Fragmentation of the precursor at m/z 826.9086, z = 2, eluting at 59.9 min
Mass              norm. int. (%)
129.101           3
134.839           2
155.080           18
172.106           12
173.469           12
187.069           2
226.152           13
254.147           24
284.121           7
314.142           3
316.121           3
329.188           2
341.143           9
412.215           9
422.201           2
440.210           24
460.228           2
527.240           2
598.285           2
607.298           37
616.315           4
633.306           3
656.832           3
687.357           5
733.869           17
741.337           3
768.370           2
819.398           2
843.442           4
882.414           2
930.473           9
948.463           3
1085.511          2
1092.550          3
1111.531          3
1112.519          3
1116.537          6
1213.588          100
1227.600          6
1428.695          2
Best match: GEPGVPGESGVAGVMGPR [very high, 99%]
Formula: C69H113N21O24S; Calculated mass: 1651.7988 Da; Precursor error: +2.3 ppm; Bond coverage: 11 of 17; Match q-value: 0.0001; Precursor neutral mass: 1651.803 Da
Peak labels: 1213.59 y13, 607.30 y13++, 440.21 b5, 254.15 int. PGV, 155.08 int. PG, 733.87 y16++, 341.14 b4, 930.47 y10, 412.22 a5, 284.12 b3, 1116.54 y12, 687.36 y7, 843.44 y9, 616.32 y6, 656.83 y14++, 422.20 b5-H2O, 527.24 int. PGESGV, 460.23 y4, 329.19 y3, 187.07 b2

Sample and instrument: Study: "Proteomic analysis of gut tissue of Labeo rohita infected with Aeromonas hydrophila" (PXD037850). The sample was obtained from Labeo rohita. Sample conditions: material: intestine tissue; treatment: vehicle (PBS injection); time: 48 hours post infection. Proteins were digested with trypsin. Which instrument and fragmentation? Orbitrap Fusion and HCD.